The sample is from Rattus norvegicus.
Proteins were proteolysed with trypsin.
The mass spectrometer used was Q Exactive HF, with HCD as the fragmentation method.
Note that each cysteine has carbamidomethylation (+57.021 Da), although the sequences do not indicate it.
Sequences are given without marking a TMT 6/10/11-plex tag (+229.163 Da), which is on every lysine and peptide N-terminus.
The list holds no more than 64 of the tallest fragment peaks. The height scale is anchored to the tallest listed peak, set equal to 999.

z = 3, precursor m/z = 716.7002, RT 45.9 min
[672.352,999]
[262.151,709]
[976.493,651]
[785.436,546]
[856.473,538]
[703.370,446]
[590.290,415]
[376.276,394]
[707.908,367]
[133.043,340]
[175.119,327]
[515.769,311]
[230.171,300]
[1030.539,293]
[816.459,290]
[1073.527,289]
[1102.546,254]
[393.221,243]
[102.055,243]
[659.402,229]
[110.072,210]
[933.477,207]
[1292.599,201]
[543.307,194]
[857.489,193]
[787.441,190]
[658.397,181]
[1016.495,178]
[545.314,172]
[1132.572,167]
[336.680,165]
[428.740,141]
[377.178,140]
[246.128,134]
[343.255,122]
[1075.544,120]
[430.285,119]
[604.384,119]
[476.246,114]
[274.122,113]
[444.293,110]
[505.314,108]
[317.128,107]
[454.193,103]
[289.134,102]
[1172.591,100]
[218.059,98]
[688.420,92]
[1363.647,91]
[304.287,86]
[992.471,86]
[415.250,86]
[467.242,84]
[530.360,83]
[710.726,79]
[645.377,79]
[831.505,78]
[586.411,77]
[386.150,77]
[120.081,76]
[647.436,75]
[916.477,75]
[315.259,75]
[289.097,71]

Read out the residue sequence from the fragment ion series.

The precursor ion (m/z 716.7002, charge 3+) has a neutral mass of 2147.079 Da.

y ions, from the C-terminus, starting at water plus a proton (19.018):
y1 175.119: +156.101 = R
y2 262.151: +87.032 = S
y3 377.178: +115.027 = D
y4 476.246: +99.068 = V
y5 590.290: +114.044 = N
y6 703.370: +113.080 = L/I
y7 816.459: +113.089 = L/I
y8 976.493: +160.034 = C(+57.02)
y9 1075.544: +99.051 = V
y10 1132.572: +57.028 = G
y11 1292.599: +160.027 = C(+57.02)
y12 1363.647: +71.048 = A
The gap from the last y ion to the whole peptide (MH+) is 784.44, which corresponds to a gap that this step does not resolve

The b series goes from the N-terminus, and its starting value is a proton (1.007):
b2 415.250: +414.243 = possibly A + N, or G + Q, after taking off the terminal +229.16
b3 543.307: +128.057 = Q
b4 672.352: +129.045 = E
b5 785.436: +113.084 = L/I
b6 856.473: +71.037 = A
b7 1016.495: +160.022 = C(+57.02)
b8 1073.527: +57.032 = G
b9 1172.591: +99.064 = V

Together the steps give [414.243]QELACGVCLLNVDSR, with each open stretch written as its mass. Mass does not tell L from I, so L stands for either.

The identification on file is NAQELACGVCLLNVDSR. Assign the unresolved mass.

[TMT6plex]-NA weighs 414.243, for the gap of 414.243.
Total: 2147.067 Da calculated, 2147.079 Da from the precursor.

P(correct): 99%
Assigned peaks: 672.352 [b4+], 262.151 [y2+], 976.493 [y8+], 785.436 [b5+], 856.473 [b6+], 703.370 [y6+], 590.290 [y5+], 133.043 [immonium C(cam)], 175.119 [y1+], 230.171 [intact tag], 816.459 [y7+], 1073.527 [b8+], 102.055 [immonium E], 1292.599 [y11+], 543.307 [b3+], 1016.495 [b7+], 1132.572 [y10+], 377.178 [y3+], 246.128 [internal CL-CO], 1075.544 [y9+], 476.246 [y4+], 274.122 [internal CL], 317.128 [internal CGV], 1172.591 [b9+], 218.059 [internal CG], 1363.647 [y12+], 415.250 [b2+], 289.097 [internal ACG]